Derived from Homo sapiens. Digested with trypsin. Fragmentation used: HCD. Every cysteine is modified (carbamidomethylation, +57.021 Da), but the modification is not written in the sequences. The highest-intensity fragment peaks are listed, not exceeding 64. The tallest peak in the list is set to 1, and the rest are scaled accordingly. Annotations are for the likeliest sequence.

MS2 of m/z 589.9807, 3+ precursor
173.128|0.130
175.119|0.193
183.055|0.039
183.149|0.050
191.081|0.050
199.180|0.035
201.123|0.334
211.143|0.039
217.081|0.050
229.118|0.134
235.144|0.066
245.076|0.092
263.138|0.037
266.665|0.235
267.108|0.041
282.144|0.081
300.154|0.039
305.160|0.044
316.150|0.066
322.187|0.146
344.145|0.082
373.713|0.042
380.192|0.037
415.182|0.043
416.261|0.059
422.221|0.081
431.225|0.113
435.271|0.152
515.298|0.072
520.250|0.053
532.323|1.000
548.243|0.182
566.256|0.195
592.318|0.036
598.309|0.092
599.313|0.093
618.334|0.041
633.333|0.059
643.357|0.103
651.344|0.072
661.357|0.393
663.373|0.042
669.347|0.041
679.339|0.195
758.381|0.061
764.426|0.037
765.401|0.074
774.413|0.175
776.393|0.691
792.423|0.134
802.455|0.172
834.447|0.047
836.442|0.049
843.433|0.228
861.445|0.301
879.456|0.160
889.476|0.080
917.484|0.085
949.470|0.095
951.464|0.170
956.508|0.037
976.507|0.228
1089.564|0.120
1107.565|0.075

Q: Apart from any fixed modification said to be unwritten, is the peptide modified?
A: Yes. Reportable: carbamylation on the N-terminus.

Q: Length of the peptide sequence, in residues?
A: Number of residues: 14.

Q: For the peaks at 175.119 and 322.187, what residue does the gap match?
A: Measured gap 147.068 versus residue mass 147.068: a match to phenylalanine (F).

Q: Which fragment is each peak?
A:
y1 +R	175.12
y2 +F	322.19
y3 +L	435.27
y4 +P	532.32
y4^2	266.67
y6 +DE	776.39
y7 +I	889.48
y8 +S	976.51
b7	879.46
b9 +ID	1107.57
y2-NH3	305.16
y4-NH3	515.30
y5-H2O	643.36
y6-H2O	758.38
b9-H2O	1089.56
int. LS-CO	173.13
int. PL-CO	183.15
int. LS	201.12
int. PL	211.14
int. DE-CO	217.08
int. ID	229.12
int. DE	245.08
int. SID	316.15

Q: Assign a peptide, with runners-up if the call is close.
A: (carb)-EKQHLLSIDEPLFR
How sure: very likely, 90%

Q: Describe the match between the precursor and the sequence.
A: The expected m/z is 589.9845, making the error -6.4 ppm.

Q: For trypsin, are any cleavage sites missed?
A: 1, C-terminal to K2.